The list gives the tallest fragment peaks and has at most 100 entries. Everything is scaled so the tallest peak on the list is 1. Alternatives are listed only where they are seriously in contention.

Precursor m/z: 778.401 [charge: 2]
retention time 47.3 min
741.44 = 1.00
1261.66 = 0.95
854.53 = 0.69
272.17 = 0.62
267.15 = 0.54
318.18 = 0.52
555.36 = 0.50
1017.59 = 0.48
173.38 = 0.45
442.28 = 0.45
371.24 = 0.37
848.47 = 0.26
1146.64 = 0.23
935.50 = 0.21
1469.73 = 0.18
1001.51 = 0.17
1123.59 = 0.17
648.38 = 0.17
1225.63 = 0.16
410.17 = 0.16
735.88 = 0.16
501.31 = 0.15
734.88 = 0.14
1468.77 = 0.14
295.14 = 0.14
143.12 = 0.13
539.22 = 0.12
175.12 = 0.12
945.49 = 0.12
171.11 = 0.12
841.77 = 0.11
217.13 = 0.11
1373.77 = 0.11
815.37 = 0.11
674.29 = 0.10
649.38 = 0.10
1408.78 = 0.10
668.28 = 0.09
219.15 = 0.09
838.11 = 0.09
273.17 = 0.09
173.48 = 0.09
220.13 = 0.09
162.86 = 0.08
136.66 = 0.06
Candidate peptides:
1. FFDEYLWLAVPR, probability 0.99
Calculated mass: 1554.7871 Da
Share of listed intensity explained: 59%
Bond coverage: 10 of 11
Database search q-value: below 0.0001
Protein: Prolipoprotein diacylglyceryl transferase (lgt, A0A0D8FWM8)
Residues: 212-223
Taxon: Ferrimicrobium acidiphilum
Ion assignments:
175.12  y1+
267.15  a2+
272.17  y2+
295.14  b2+
371.24  y3+
410.17  b3+
442.28  y4+
539.22  b4+
555.36  y5+
741.44  y6+
815.37  b6+
854.53  y7+
1017.59  y8+
1146.64  y9+
1261.66  y10+
Probable co-eluting peptide: AVFVPNASYSGPVKPSLSQFVELPFTSTSAEFNVLR [z=5] - b2+ 171.11, b3+ 318.18, y4+ 501.31, y5+ 648.38, y7+ 848.47, y8+ 935.50, y10+ 1123.59

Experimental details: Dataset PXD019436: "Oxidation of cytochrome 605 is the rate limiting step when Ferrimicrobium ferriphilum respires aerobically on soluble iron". Sampled organism(s): Ferrimicrobium acidiphilum DSM 19497. Sample conditions: strain: DSM 19497; material: cells. The digesting enzyme was trypsin. The instrument in this experiment was Orbitrap Fusion; ions were fragmented by HCD.